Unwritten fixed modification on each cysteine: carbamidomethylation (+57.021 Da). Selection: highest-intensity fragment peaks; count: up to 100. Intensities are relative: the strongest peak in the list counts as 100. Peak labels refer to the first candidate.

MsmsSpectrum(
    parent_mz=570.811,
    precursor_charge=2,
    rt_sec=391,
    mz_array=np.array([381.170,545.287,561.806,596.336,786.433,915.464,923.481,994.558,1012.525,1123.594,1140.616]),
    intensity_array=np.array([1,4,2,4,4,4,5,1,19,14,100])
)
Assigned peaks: y5 = 545.287; y8 +AAV = 786.433; y9 +E = 915.464; y10 +P = 1012.525; b6 = 596.336; b9 +PTE = 923.481; precursor-H2O++ = 561.806; precursor = 1140.616
Match: KPEAAVPTEAK
Estimated confidence: very strong, 99%
PTMs: none; Elemental formula: C50H85N13O17; Calculated mass: 1139.6186 Da; Explained intensity: 90%; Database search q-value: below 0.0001; Protein match: Uncharacterized protein (PDIGIT_LOCUS5496, A0A9W4UCM8); Neutral mass: 1139.607 Da; Order taken from the database: A4-V6, P7-E9, A10-K11

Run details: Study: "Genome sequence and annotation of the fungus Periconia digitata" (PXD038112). The sample comes from Periconia digitata. The enzyme used for digestion was trypsin. Spectrometer: timsTOF Pro.